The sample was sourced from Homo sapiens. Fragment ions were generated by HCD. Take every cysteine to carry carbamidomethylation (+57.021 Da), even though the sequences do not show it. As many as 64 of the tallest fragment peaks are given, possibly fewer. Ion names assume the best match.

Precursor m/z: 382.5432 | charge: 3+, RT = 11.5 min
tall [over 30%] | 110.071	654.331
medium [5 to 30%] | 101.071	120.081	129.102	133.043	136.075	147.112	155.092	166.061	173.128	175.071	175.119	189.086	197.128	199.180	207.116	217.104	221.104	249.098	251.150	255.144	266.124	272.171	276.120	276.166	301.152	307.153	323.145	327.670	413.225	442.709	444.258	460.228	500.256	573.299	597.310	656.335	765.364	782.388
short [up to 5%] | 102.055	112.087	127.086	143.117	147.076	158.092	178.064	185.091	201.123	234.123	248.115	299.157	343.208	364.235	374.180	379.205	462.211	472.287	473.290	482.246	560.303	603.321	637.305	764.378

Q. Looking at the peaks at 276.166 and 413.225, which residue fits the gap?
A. The spacing of 137.059 matches histidine (H), whose residue mass is 137.059.

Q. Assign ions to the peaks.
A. immonium Q at 101.071, immonium H at 110.071, immonium R-NH3 at 112.087, y(1)-NH3 at 158.092, y(1) at 175.119, internal-PS at 185.091, a(2) at 199.180, y(3)++ at 207.116, internal-IH at 251.150, internal-HQ at 266.124, y(2) at 276.166, y(5)++ at 299.157, y(8)+++ at 307.153, internal-HQG at 323.145, y(6)++ at 327.670, b(3) at 364.235, internal-IHQ at 379.205, y(3) at 413.225, y(8)++ at 460.228, y(4)-H2O at 482.246, y(4) at 500.256, y(5) at 597.310, y(6)-NH3 at 637.305, y(6) at 654.331, y(7)-H2O at 764.378, y(7)-NH3 at 765.364, y(7) at 782.388

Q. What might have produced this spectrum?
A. LIHQGPSHTR (prob. 0.99)